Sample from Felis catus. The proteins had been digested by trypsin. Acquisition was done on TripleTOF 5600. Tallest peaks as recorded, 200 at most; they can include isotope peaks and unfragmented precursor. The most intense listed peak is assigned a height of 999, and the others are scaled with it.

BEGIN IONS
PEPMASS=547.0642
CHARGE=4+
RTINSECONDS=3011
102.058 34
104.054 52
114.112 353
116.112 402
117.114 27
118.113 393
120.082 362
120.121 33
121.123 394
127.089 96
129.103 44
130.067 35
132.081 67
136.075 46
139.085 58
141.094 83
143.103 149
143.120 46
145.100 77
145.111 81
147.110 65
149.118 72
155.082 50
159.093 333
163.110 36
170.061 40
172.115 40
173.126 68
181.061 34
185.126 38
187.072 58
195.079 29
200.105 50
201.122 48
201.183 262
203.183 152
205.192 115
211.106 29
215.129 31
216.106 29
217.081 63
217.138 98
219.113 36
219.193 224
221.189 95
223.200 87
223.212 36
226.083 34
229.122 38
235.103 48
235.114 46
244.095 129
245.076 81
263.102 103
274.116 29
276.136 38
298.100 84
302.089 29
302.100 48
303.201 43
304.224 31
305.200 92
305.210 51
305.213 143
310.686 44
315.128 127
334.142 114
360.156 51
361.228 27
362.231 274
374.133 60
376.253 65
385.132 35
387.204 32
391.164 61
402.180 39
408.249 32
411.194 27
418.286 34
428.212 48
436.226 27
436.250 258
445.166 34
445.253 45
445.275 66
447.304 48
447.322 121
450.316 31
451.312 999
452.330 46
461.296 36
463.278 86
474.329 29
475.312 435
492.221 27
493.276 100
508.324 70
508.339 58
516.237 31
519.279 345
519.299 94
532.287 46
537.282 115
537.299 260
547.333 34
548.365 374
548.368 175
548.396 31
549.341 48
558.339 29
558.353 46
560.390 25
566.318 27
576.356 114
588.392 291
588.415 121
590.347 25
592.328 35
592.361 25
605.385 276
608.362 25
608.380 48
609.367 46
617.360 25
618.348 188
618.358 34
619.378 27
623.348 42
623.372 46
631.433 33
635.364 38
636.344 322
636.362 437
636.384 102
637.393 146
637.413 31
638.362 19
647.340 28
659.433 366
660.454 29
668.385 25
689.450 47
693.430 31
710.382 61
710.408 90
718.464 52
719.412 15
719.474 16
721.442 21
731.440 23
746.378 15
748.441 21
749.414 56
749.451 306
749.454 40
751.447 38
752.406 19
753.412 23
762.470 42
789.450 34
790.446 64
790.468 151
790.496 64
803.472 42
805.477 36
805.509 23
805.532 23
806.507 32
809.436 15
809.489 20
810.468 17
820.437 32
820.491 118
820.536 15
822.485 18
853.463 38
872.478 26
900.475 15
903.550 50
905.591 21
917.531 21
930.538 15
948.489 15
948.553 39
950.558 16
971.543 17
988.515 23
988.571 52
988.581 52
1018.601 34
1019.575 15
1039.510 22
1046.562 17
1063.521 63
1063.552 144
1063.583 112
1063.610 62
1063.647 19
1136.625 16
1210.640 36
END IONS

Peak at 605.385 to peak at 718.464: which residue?
Measured gap 113.079 versus residue mass 113.084: a match to leucine or isoleucine (L/I).

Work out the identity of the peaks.
451.312 = y1 | 605.385 = y3 | 303.201 = y3^2+ | 718.464 = y4 | 805.509 = y5 | 436.250 = b1 | 537.299 = b2 | 636.362 = b3 | 749.454 = b4 | 820.491 = b5 | 948.553 = b6 | 1063.583 = b7 | 1210.640 = b8 | 710.382 = y11-NH3^2+ | 519.299 = b2-H2O | 618.348 = b3-H2O | 731.440 = b4-H2O | 930.538 = b6-H2O | 1046.562 = b7-NH3 | 408.249 = a1 | 608.380 = a3 | 315.128 = int AQD | 428.212 = int LAQD | 104.054 = M immonium | 305.210 = tag ion | 114.112 = reporter | 116.112 = reporter | 117.114 = reporter | 118.113 = reporter | 120.121 = reporter | 121.123 = reporter

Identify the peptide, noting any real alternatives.
(itraq8)-MTVLAQDFAVSLGPK(itraq8) (prob. 99%)